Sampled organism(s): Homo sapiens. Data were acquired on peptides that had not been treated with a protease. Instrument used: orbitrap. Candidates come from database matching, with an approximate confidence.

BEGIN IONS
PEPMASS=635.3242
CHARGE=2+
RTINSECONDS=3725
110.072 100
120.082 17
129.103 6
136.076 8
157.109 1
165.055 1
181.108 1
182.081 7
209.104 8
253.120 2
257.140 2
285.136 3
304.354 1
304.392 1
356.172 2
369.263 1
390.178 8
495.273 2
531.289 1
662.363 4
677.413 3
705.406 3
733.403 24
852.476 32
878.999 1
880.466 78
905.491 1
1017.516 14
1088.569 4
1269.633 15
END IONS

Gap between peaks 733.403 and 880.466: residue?
Taking the difference yields 147.063, in agreement with phenylalanine (F), residue mass 147.068.

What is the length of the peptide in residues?
Length: 11 residues.

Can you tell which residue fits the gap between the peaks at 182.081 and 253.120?
The residue matching the gap of 71.039 is alanine (A), residue mass 71.037.

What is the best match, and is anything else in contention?
RTYAGLAFHAY (99%)

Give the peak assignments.
| m/z | ion |
|---|---|
| 110.072 | imm(H) |
| 120.082 | imm(F) |
| 136.076 | imm(Y) |
| 181.108 | internal HA-CO |
| 182.081 | y1 |
| 209.104 | internal HA |
| 253.120 | y2 |
| 257.140 | internal FH-CO |
| 285.136 | internal FH |
| 356.172 | internal AFH |
| 390.178 | y3 |
| 662.363 | b6 |
| 705.406 | a7 |
| 733.403 | b7 |
| 852.476 | a8 |
| 880.466 | b8 |
| 1017.516 | b9 |
| 1088.569 | b10 |
| 1269.633 | p |

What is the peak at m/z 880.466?
It is b8 at m/z 880.466: the first 8 residues (RTYAGLAF), charge 1+.